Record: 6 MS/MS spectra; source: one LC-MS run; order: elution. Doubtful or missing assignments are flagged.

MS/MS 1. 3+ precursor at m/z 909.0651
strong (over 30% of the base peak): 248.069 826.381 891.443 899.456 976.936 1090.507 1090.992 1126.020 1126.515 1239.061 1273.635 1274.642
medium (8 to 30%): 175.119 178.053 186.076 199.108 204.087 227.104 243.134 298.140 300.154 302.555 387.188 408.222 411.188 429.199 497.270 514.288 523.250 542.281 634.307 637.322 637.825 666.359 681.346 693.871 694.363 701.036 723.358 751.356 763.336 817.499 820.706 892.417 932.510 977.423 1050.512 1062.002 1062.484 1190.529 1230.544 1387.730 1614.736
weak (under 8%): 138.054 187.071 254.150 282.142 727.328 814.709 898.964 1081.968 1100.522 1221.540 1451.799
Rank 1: SC[Carbamidomethyl]PEAGGISNETC[Carbamidomethyl]HNC[Carbamidomethyl]QRPGHISR picked at isotope +1
Probability: 90%
Bond coverage: 9 of 23 | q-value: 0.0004 | Protein match: Uncharacterized protein (GEV33_011683, A0A8J6HAA7) | Residues: 111-134 | Taxon: Tenebrio molitor | Measured neutral mass: 2724.173 Da (M+1 peak) | Order not fixed by the main ion series: S1-C2, G7-I8, S9-C13, H14-R18, P19-S23
Fragment matches: 175.119 y1+, 248.069 b2+, 298.140 int. PEA, 666.359 y6+, 681.346 y11++, 826.381 y22+++, 932.510 y8-H2O+, 976.936 y16++, 1062.002 y18++, 1081.968 y19-NH3++, 1090.507 y19++, 1126.020 y20++, 1126.515 y20++ iso1, 1190.529 y21++, 1230.544 y22-NH3++, 1239.061 y22++

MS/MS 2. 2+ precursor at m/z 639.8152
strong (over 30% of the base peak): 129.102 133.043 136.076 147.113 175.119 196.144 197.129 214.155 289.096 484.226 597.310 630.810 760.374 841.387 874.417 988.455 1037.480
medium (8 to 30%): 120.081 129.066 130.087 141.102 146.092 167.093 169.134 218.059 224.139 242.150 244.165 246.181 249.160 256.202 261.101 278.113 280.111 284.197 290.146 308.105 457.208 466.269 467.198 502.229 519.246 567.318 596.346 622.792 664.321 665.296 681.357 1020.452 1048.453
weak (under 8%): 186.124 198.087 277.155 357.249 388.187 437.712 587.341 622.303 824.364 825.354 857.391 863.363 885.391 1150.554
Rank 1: QIYNYIH[Carbamidomethyl]DR
Probability: 75%
Measured neutral mass: 1277.616 Da
Fragment matches: 136.076 immonium Y, 175.119 y1+, 214.155 a2+, 224.139 b2-H2O+, 242.150 b2+, 249.160 int. IY-CO, 277.155 int. IY, 278.113 int. YN, 290.146 y2+, 388.187 b3-NH3+, 437.712 y6++, 467.198 y3-NH3+, 484.226 y3+, 502.229 b4-NH3+, 597.310 y4+, 630.810 precursor-H2O++, 665.296 b5-NH3+, 760.374 y5+, 857.391 y6-NH3+, 874.417 y6+, 1020.452 y7-NH3+, 1037.480 y7+, 1150.554 y8+

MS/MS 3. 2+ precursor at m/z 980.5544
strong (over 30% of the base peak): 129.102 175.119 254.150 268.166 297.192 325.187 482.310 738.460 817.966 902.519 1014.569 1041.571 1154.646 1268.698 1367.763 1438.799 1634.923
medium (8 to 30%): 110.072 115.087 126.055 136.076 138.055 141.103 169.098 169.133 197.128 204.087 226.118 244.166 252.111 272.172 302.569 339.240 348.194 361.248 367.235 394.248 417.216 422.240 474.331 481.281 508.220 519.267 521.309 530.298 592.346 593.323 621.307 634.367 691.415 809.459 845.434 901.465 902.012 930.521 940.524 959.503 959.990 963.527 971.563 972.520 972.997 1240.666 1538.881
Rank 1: VGPAPVAVNITSDQKPLPR picked at isotope +1
Probability: 99%
Bond coverage: 15 of 18 | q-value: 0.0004 | Protein match: Calponin-homology (CH) domain-containing protein (GEV33_006062, A0A8J6HDC3) | Residues: 1368-1386 | Taxon: Tenebrio molitor | Measured neutral mass: 1959.094 Da (M+1 peak) | Order not fixed by the main ion series: S12-D13, Q14-K15, P16-L17
Fragment matches: 129.102 a2+, 141.103 int. PA-CO, 169.098 int. PA, 169.133 int. PV-CO, 175.119 y1+, 197.128 int. PV, 226.118 int. GPA, 254.150 b3+, 268.166 int. APV, 272.172 y2+, 297.192 a4+, 325.187 b4+, 339.240 int. KPL, 367.235 int. PVAV, 394.248 a5+, 422.240 b5+, 482.310 y4+, 521.309 b6+, 592.346 b7+, 691.415 b8+, 738.460 y6+, 809.459 y15-NH3++, 817.966 y15++, 902.012 y17++, 902.519 y17++ iso1, 930.521 y18++, 940.524 y8+, 1041.571 y9+, 1154.646 y10+, 1268.698 y11+, 1367.763 y12+, 1438.799 y13+, 1634.923 y15+

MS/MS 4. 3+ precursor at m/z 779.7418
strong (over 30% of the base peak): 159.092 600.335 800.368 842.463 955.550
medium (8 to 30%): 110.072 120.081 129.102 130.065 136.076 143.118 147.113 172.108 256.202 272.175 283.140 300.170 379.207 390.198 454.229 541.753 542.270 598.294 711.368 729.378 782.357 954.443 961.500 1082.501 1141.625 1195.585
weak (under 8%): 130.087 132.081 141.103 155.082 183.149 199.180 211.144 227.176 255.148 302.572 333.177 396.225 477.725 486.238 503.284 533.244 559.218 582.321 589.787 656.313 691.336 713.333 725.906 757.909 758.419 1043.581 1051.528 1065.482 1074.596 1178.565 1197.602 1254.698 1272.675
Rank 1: LQHYNGSPGQLWILEPLGGEK picked at isotope +1
Probability: 99%
Bond coverage: 16 of 20 | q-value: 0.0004 | Protein match: Ricin B lectin domain-containing protein (GEV33_010580, A0A8J6HCD2) | Residues: 215-235 | Taxon: Tenebrio molitor | Measured neutral mass: 2336.204 Da (M+1 peak) | Order not fixed by the main ion series: L1-H3, P8-G9, G19-E20
Fragment matches: 110.072 immonium H, 129.102 y1-H2O+, 130.087 y1-NH3+, 136.076 immonium Y, 147.113 y1+, 155.082 int. PG, 159.092 immonium W, 183.149 int. PL-CO, 199.180 int. IL-CO, 211.144 int. PL, 227.176 int. IL, 272.175 int. LW-CO, 283.140 int. PGQ, 300.170 int. LW, 333.177 y3+, 379.207 b3+, 390.198 y4+, 396.225 int. PGQL, 454.229 int. PLGGE, 477.725 b9++, 503.284 y5+, 533.244 b10-NH3++, 541.753 b10++, 542.270 b4+, 582.321 y6-H2O+, 589.787 b11-NH3++, 598.294 b11++, 600.335 y6+, 656.313 b5+, 691.336 b12++, 711.368 y7-H2O+, 713.333 b6+, 729.378 y7+, 782.357 b7-H2O+, 800.368 b7+, 842.463 y8+, 954.443 b9+, 955.550 y9+, 1065.482 b10-NH3+, 1082.501 b10+, 1141.625 y10+, 1178.565 b11-NH3+, 1195.585 b11+, 1254.698 y11+

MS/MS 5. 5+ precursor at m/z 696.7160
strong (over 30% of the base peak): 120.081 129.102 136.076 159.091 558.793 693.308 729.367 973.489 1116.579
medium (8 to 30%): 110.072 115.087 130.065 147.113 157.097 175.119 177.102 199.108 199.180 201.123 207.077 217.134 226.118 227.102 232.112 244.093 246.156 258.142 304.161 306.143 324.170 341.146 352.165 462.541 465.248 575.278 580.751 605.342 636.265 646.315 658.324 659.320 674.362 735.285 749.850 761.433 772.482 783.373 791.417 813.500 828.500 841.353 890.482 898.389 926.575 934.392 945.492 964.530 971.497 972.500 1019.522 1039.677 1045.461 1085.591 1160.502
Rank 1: DKDGDGFMDTEEVKNWILPQDFDHAEAEAR picked at isotope +1
Probability: 90%
Bond coverage: 11 of 29 | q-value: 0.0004 | Protein match: Reticulocalbin-3 (GEV33_013324, A0A8J6L2S1) | Residues: 321-350 | Taxon: Tenebrio molitor | Measured neutral mass: 3478.544 Da (M+1 peak) | Order not fixed by the main ion series: D1-N15, P19-Q20, F22-D23, E26-E28
Fragment matches: 110.072 immonium H, 120.081 immonium F, 159.091 immonium W, 175.119 y1+, 226.118 b2-H2O+, 227.102 b2-NH3+, 246.156 y2+, 341.146 b3-H2O+, 462.541 y12+++, 575.278 y5+, 580.751 y10++, 636.265 y11-NH3++, 646.315 y6+, 693.308 y12++, 749.850 y13++, 783.373 y7+, 841.353 b15++, 934.392 b16++, 1045.461 y9+, 1160.502 y10+

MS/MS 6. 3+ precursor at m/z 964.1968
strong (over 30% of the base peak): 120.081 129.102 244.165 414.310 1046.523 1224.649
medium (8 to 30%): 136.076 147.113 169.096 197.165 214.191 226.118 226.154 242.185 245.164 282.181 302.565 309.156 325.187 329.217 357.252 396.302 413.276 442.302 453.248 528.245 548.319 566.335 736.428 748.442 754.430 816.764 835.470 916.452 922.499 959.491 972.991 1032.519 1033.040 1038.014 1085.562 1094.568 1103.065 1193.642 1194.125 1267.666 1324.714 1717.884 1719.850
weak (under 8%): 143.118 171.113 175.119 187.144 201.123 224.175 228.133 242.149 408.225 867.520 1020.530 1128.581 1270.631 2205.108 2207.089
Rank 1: KISIPPFGEILELSRDENFSLFIPK picked at isotope +1
Probability: 90%
Bond coverage: 8 of 24 | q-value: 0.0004 | Measured neutral mass: 2889.569 Da (M+1 peak) | Order not fixed by the main ion series: K1-I2, P5-D16, E17-L21
Fragment matches: 120.081 immonium F, 129.102 y1-H2O+, 147.113 y1+, 214.191 a2+, 224.175 b2-H2O+, 226.154 y2-H2O+, 242.185 b2+, 244.165 y2+, 329.217 b3+, 357.252 y3+, 414.310 a4+, 442.302 b4+, 528.245 int. PPFGE, 754.430 b14-NH3++, 1094.568 y9+, 1128.581 b20-NH3++, 1193.642 b21++, 1224.649 y21++, 1324.714 y23++

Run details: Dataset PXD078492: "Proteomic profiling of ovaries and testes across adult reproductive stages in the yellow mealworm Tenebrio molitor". The sample analysed here came from Tenebrio molitor. Sample details: material: ovary; time: 1 days post-eclosion. Digestion: trypsin. Spectra from Q Exactive HF, fragmentation method HCD.